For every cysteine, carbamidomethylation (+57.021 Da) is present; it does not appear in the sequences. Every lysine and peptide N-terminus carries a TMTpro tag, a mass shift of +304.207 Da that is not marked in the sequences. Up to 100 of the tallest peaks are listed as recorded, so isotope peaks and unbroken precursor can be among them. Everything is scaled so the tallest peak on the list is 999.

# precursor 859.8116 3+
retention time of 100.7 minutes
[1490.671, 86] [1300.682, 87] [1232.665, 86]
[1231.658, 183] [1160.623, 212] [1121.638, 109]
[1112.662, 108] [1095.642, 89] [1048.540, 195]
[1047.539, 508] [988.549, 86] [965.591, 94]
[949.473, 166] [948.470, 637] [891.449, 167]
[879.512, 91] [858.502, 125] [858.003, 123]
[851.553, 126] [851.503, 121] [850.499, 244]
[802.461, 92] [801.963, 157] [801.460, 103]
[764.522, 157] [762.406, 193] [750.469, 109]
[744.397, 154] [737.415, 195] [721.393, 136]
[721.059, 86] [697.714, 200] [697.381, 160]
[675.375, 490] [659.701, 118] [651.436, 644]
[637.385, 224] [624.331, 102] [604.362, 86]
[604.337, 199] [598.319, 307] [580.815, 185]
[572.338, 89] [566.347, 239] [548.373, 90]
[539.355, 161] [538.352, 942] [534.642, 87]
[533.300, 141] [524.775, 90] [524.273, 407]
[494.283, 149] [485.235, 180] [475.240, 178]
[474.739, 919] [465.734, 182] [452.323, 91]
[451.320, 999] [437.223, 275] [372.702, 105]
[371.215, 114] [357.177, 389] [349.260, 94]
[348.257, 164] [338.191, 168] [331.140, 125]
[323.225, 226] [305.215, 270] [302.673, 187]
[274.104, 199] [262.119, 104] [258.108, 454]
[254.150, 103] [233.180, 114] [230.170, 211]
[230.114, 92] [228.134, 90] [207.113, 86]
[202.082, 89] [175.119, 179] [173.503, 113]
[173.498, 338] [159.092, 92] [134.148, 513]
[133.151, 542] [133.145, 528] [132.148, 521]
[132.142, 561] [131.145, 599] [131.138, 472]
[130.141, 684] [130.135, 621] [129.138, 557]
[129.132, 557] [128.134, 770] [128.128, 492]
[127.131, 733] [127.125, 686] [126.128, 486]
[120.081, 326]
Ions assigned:
* 120.081 = immonium F
* 126.128 = reporter
* 127.125 = reporter
* 127.131 = reporter
* 128.128 = reporter
* 128.134 = reporter
* 129.132 = reporter
* 129.138 = reporter
* 130.135 = reporter
* 130.141 = reporter
* 131.138 = reporter
* 131.145 = reporter
* 132.142 = reporter
* 132.148 = reporter
* 133.145 = reporter
* 133.151 = reporter
* 134.148 = reporter
* 230.114 = internal-AAS
* 274.104 = internal-SEG
* 305.215 = cleaved tag
* 451.320 = y1
* 452.323 = y1 M+1
* 533.300 = b2
* 538.352 = y2
* 539.355 = y2 M+1
* 604.337 = b3
* 651.436 = y3
* 675.375 = b4
* 744.397 = b5-H2O
* 762.406 = b5
* 764.522 = y4
* 851.553 = y5
* 891.449 = b6
* 948.470 = b7
* 949.473 = b7 M+1
* 965.591 = y6
* 1047.539 = b8
* 1048.540 = b8 M+1
* 1095.642 = y7-NH3
* 1112.662 = y7
* 1160.623 = b9
* 1231.658 = b10
* 1232.665 = b10 M+1
* 1300.682 = b11-H2O
Top candidate: NNAASEGVLASFFNSLLSK
How sure: high, 99%
Chemical formula: C103[13C]14H187N25[15N]4O35
Error: +1.3 ppm
Explained intensity: 64%
Cleavages seen: 16 of 18
Observed mass: 2576.413 Da

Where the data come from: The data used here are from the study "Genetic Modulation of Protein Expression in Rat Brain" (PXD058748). Taxon: Rattus norvegicus. Whole brain lysed in urea, Lys-C and trypsin digestion, 11-plex or 16-plex TMT labelling, offline basic reversed-phase fractionation, acidic LC-MS/MS on Orbitrap Fusion. The sample: material: whole brain. The proteins underwent trypsin digestion. Instrument: Orbitrap Fusion (fragmentation by HCD).